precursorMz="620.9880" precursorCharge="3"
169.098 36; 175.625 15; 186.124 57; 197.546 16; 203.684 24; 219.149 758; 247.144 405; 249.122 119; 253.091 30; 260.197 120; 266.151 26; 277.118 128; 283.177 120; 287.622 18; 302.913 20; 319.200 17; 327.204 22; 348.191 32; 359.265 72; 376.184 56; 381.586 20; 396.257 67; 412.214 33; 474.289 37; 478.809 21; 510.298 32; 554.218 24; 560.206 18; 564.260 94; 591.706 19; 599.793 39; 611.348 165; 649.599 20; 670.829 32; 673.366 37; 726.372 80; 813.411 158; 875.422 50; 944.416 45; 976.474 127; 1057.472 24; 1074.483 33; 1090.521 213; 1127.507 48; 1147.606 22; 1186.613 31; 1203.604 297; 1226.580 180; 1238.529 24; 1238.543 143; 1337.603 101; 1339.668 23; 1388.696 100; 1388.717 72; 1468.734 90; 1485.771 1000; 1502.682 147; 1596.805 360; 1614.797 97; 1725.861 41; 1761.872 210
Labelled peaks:
mz,ion
260.197,y2 +IK
359.265,y3 +V
474.289,y4 +D
611.348,y5 +H
726.372,y6 +D
813.411,y7 +S
976.474,y8 +Y
1090.521,y9 +N
1203.604,y10 +L
1388.717,y11 +K(cam)
1485.771,y12 +P
1614.797,y13 +E
1761.872,y14 +F
247.144,b2 +VF
376.184,b3 +E
1502.682,b12
1468.734,y12-NH3
1596.805,y13-H2O
219.149,a2
348.191,a3
249.122,int(FE-CO)
253.091,int(DH)
277.118,int(FE)
283.177,int(PK(cam))
396.257,int(PK(cam)L)
673.366,int(PK(cam)LNY)
Call: VFEPK(cam)LNYSDHDVIK
Match confidence: 90%
Next best: n/a
Mods: carbamidomethylation on K5
Calculated monoisotopic mass: 1859.9418 Da
Share of listed intensity explained: 77%
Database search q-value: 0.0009
Protein match: AP-2 complex subunit mu (Ap2m1, P84092)

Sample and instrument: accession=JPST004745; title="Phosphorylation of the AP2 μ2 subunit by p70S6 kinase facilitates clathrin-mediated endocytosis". Taxon: Rattus rattus. Proteolysis: trypsin. Data were collected on LTQ Orbitrap Elite.